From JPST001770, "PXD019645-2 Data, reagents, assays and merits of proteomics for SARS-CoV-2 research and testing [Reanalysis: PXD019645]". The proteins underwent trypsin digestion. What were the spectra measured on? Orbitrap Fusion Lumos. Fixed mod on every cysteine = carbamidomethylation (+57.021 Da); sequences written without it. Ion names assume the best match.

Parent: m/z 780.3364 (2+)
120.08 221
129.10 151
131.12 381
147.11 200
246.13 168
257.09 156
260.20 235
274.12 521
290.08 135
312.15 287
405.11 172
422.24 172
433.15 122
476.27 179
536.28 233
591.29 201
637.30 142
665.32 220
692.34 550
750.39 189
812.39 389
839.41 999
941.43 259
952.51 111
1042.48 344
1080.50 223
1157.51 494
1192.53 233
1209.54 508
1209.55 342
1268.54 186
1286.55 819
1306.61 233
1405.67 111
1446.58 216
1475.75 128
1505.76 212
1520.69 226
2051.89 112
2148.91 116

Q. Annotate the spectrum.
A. 147.11 = y1, 422.24 = y3, 536.28 = y4, 665.32 = y5, 812.39 = y6, 941.43 = y7, 1042.48 = y8, 1157.51 = y9, 1286.55 = y10, 1446.58 = y11, 274.12 = b2, 129.10 = y1-H2O, 1268.54 = y10-H2O, 246.13 = a2, 290.08 = CE internal, 405.11 = CED internal, 120.08 = imm. F

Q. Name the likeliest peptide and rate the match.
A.
1. LCEDTEFENFQK - high, 99%

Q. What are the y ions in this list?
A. y1, y3, y4, y5, y6, y7, y8, y9, y10 and y11.

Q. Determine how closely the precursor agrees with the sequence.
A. That is an error of -1.7 ppm, since the calculated m/z is 780.3378.

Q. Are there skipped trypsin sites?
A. None.